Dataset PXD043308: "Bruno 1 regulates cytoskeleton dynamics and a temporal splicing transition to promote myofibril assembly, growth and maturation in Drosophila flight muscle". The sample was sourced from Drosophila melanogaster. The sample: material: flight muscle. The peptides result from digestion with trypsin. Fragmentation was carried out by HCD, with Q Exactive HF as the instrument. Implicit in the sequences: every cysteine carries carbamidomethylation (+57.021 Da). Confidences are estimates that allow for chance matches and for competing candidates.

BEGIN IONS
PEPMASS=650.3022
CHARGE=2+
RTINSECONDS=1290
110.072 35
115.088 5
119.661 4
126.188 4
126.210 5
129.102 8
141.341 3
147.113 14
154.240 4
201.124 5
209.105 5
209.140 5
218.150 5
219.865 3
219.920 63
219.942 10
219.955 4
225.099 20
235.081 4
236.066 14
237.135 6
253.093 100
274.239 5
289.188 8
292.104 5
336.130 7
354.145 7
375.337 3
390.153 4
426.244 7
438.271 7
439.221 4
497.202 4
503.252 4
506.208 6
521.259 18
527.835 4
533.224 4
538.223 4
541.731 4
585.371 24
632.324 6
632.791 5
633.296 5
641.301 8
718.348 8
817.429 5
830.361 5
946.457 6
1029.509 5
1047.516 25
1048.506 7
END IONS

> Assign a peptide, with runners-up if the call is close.
DHTEVEYHAAK
Confidence in the match: 0.99

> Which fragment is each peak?
- 253.093: b2
- 110.072: imm(H)
- 1047.516: y9
- 225.099: a2
- 147.113: y1
- 641.301: parent-H2O++
- 289.188: y3
- 129.102: y1-H2O
- 718.348: y6
- 336.130: b3-H2O
- 426.244: y4
- 354.145: b3
- 506.208: b8++
- 946.457: y8
- 1029.509: y9-H2O
- 817.429: y7
- 201.124: y2-NH3
- 209.105: HA internal
- 218.150: y2
- 541.731: b9++
- 235.081: b2-H2O
- 497.202: b8-H2O++